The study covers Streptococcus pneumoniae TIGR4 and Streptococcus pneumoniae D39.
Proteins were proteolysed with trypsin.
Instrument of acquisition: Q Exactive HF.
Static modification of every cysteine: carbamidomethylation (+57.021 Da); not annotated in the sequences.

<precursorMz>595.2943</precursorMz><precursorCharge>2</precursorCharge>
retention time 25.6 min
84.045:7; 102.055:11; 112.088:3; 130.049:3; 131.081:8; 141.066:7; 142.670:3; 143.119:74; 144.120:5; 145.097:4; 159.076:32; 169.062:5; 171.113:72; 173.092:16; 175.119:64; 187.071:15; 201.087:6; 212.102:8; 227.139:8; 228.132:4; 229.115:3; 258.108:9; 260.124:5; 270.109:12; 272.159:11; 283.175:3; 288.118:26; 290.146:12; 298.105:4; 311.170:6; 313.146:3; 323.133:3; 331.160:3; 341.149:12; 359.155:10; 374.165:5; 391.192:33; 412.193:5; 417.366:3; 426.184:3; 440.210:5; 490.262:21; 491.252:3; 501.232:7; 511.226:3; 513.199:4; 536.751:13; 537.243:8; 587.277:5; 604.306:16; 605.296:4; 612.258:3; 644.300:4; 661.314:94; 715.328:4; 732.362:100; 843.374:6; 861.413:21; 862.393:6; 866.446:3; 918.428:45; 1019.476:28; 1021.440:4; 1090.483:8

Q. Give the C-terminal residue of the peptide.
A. R (arginine).

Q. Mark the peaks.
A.
| m/z | ion |
|---|---|
| 732.362 | y7 |
| 143.119 | a2 |
| 171.113 | b2 |
| 175.119 | y1 |
| 918.428 | y9 |
| 391.192 | y3 |
| 159.076 | int(TG) |
| 1019.476 | y10 |
| 288.118 | int(TGE) |
| 861.413 | y8 |
| 490.262 | y4 |
| 604.306 | y5 |
| 173.092 | int(AT) |
| 187.071 | int(GE) |
| 536.751 | y11-H2O++ |
| 270.109 | int(TGE-H2O) |
| 290.146 | y2 |
| 102.055 | immonium E |
| 272.159 | b3 |
| 359.155 | int(ATGE) |
| 258.108 | int(GEA) |
| 537.243 | y11-NH3++ |
| 131.081 | int(TG-CO) |
| 84.045 | immonium E-H2O |
| 501.232 | y10-H2O++ |
| 141.066 | int(TG-H2O) |
| 311.170 | b4-H2O |
| 201.087 | int(EA) |
| 374.165 | y3-NH3 |
| 440.210 | b5-H2O |
| 169.062 | int(GE-H2O) |
| 587.277 | y5-NH3 |
| 145.097 | int(AT-CO) |
| 644.300 | y6-NH3 |
| 112.088 | immonium R-NH3 |

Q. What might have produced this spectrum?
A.
#1 VATGEAGNVTDR | firm

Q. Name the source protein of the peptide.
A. Valine--tRNA ligase (valS, Q97S45, Streptococcus pneumoniae), residues 600 to 611.

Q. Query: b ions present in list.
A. b2 and b3.

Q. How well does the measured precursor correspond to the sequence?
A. By calculation the m/z is 595.2940, which means an error of +0.5 ppm.

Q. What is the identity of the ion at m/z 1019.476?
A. For m/z 1019.476, the assignment is y10: the last 10 residues (TGEAGNVTDR), charge 1+.